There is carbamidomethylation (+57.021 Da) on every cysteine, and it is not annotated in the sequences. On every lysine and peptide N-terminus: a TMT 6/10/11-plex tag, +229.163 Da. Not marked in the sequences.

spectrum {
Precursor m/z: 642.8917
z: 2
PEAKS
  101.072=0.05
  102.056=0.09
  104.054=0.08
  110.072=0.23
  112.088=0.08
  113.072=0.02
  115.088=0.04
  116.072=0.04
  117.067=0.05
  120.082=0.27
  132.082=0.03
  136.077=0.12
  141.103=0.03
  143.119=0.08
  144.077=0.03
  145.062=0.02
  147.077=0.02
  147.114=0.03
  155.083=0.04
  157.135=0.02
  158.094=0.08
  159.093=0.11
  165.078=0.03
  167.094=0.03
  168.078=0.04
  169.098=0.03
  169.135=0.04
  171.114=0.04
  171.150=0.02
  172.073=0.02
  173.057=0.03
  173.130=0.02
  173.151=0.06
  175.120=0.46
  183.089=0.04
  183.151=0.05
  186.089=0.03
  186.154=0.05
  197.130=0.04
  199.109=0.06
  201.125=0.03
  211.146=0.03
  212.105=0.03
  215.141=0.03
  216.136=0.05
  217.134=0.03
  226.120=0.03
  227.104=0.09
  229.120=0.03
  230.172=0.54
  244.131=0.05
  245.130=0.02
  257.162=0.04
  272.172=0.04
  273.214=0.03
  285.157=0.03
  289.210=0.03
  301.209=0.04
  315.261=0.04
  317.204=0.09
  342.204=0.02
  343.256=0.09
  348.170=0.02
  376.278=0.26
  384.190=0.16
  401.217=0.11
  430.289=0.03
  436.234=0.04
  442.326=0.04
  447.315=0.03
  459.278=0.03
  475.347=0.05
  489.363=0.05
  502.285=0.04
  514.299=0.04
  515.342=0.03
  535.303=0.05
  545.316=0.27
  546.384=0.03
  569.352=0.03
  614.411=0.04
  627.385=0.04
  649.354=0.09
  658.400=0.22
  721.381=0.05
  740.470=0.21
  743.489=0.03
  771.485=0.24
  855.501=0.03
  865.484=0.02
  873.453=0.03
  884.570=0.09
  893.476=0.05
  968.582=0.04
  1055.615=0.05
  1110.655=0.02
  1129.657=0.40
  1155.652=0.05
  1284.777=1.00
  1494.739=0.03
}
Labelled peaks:
175.120 y1
401.217 y3
514.299 y4
627.385 y5
740.470 y6
855.501 y7
968.582 y8
317.204 b1
430.289 b2
545.316 b3
658.400 b4
771.485 b5
884.570 b6
158.094 y1-NH3
384.190 y3-NH3
289.210 a1
743.489 a5
1284.777 p
342.204 internal LDL
102.056 immonium E
112.088 immonium R-NH3
230.172 cleaved tag
Top candidate: SLDLIIPER, almost certain, 99%
Elemental formula: C55[13C]4H102N13[15N]O17; Calculated mass: 1283.7652 Da; Error: +2.8 ppm; Matched intensity: 48%; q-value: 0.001; Source protein: PAS sensor domain-containing protein (H16_B1710, Q0K0H9); Residues: 49-57; Taxon: Cupriavidus necator

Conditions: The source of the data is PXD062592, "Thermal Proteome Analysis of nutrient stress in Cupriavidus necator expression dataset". Species: Cupriavidus necator H16. Conditions of this sample: strain: H16; material: cells. The proteins underwent trypsin digestion. Measurements were performed with Q Exactive as the instrument. Charge deconvolution was applied to those fragments whose charge was readable.